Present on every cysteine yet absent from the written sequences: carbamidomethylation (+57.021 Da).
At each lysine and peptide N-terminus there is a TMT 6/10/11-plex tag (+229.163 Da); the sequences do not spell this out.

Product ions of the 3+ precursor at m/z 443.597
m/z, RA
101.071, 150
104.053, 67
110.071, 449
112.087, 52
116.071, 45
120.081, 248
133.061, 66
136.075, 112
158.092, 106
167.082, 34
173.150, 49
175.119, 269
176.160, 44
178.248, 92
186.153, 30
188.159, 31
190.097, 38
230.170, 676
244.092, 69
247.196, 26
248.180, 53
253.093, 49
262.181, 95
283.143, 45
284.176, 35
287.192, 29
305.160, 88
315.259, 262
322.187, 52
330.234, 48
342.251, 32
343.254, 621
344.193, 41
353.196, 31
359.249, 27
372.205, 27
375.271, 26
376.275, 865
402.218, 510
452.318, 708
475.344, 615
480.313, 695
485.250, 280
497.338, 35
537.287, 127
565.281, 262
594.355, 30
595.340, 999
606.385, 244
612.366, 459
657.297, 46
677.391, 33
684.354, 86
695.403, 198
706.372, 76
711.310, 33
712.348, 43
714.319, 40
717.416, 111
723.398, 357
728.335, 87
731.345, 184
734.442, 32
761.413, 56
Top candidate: LHDQMVK - very high
PTMs: only the fixed ones | Elemental formula: C53[13C]8H103N13[15N]2O15S | Calculated monoisotopic mass: 1327.7688 Da | Explained intensity: 66% | Bond coverage: 6 of 6 | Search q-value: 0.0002 | Source protein: Ubiquitin conjugation factor E4 A (UBE4A, Q14139) | Species: Homo sapiens | Precursor neutral mass: 1327.769 Da | Stretches of unproven order: none
Matched peaks:
101.071	immonium Q
104.053	immonium M
110.071	immonium H
230.170	whole tag
244.092	internal DQ
253.093	internal HD
315.259	a1
343.254	b1
353.196	b4-H2O²⁺
359.249	y1-NH3
376.275	y1
452.318	a2
475.344	y2
480.313	b2
485.250	y6-NH3²⁺
595.340	b3
606.385	y3
695.403	a4
706.372	b4-NH3
717.416	y4-NH3
723.398	b4
734.442	y4

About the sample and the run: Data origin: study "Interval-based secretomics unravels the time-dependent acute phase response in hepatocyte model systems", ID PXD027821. Species of origin: Homo sapiens. Secretomes dried, processed by SP3, digested with trypsin/LysC, TMT-labelled, pooled, high-pH reversed-phase fractionated into 8 fractions; nanoLC C18 50 cm, DDA on Q Exactive Plus or Orbitrap Fusion Lumos. Experimental condition: material: secretome (cell culture supernatant). Protein digestion was performed with trypsin.